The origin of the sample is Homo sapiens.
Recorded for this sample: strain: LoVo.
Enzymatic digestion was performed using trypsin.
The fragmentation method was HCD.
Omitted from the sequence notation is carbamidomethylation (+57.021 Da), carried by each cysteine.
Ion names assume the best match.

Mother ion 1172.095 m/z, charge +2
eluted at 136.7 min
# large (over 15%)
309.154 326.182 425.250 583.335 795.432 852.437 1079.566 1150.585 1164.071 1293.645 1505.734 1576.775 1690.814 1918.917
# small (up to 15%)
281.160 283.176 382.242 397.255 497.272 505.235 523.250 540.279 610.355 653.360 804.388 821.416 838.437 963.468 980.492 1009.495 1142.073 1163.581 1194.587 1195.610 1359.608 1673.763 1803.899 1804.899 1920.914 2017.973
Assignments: y3 (397.255), y4 (583.335), y7 (852.437), y8 (980.492), y9 (1079.566), y10 (1194.587), y11 (1293.645), y13 (1505.734), y14 (1576.775), y15 (1690.814), y16 (1803.899), y17 (1918.917), y18 (2017.973), y18++ (1009.495), b3 (326.182), b4 (425.250), b5 (540.279), b6 (653.360), b8 (838.437), y8-NH3 (963.468), b3-NH3 (309.154), b5-NH3 (523.250), b8-NH3 (821.416), p-NH3++ (1163.581), y16 iso1 (1804.899)
Proposed sequence: [+43.0058]-GPKVDINAPDVDVQGPDWHLK
Confidence in the match: confident, 99%
PTMs: carbamylation on the N-terminus; Calculated monoisotopic mass: 2342.1655 Da; Protein match: Neuroblast differentiation-associated protein AHNAK (AHNAK, Q09666)